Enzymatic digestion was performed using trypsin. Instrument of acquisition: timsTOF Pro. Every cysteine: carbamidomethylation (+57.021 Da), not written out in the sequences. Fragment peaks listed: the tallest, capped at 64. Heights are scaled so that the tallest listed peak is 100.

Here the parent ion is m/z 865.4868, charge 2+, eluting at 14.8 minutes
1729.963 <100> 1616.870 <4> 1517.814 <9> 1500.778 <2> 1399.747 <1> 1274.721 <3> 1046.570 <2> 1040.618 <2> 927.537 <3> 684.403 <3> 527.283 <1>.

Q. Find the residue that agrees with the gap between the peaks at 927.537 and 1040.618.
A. Subtraction gives 113.081, which matches the residue mass of leucine or isoleucine (L/I) (113.084).

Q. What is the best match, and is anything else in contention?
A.
* LVQDAYLSRPGQALAK 0.99

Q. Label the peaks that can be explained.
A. 527.283 b5, 684.403 y7, 927.537 y9, 1040.618 y10, 1046.570 b9, 1274.721 y12, 1399.747 b13, 1500.778 y14-NH3, 1517.814 y14, 1616.870 y15, 1729.963 parent